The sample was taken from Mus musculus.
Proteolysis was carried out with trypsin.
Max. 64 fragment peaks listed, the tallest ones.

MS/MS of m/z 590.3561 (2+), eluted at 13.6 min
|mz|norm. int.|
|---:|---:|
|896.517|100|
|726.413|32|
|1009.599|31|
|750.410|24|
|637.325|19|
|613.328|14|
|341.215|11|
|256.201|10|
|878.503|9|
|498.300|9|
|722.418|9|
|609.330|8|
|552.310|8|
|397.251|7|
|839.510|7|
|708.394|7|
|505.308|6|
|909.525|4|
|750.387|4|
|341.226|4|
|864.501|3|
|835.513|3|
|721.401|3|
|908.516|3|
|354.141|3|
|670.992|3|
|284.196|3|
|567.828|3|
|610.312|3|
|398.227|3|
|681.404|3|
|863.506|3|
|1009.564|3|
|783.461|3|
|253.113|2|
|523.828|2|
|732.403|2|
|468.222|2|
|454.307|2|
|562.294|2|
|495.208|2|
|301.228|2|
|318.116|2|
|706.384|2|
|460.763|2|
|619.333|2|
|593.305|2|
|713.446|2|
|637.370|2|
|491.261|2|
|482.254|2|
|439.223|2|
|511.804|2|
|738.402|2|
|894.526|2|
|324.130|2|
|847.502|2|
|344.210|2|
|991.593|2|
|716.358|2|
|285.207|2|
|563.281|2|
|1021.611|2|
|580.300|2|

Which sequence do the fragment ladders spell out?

The precursor at m/z 590.3561, charge 2+, has a neutral mass of 1178.698 Da.

y series | from C-terminus | start H2O + H+ (19.018):
y? 397.251: +378.233 = a stretch that the mass alone does not identify
y? 498.300: +101.049 = T
y? 613.328: +115.028 = D
y? 726.413: +113.085 = L/I
y? 839.510: +113.097 = L/I
y? 896.517: +57.007 = G
y? 1009.599: +113.082 = L/I
Delta mass, final y ion to intact peptide (MH+): 170.11 = L/I with the terminal +57.02

The b ions, taken from the N-terminus, build up from a proton (1.007):
b? 284.196: +283.189 = a stretch that the mass alone does not identify
b? 341.215: +57.019 = G
b? 454.307: +113.092 = L/I
b? 783.461: +329.154 = a stretch that the mass alone does not identify
Gap between the last b ion and the whole peptide (MH+, less water): 378.23 = a stretch that the mass alone does not identify

Reading, N- to C-terminus: [+57.0215]-LLGLLDT{378.233} (unresolved stretches are given as masses). Each L may be isoleucine.

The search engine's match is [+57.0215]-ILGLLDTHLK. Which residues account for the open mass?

378.233: HLK, 378.238 by calculation
The whole peptide comes to 1178.702 Da, against 1178.698 measured.

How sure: probable, 85%
Ion assignments: {"y3": 397.251, "y4": 498.300, "y5": 613.328, "y6": 726.413, "y7": 839.510, "y8": 896.517, "y9": 1009.599, "y9++": 505.308, "b2": 284.196, "b3": 341.215, "b4": 454.307, "b7": 783.461, "b8++": 460.763, "y6-H2O": 708.394, "y8-H2O": 878.503, "y9-H2O": 991.593, "a2": 256.201, "internal-DTH": 354.141}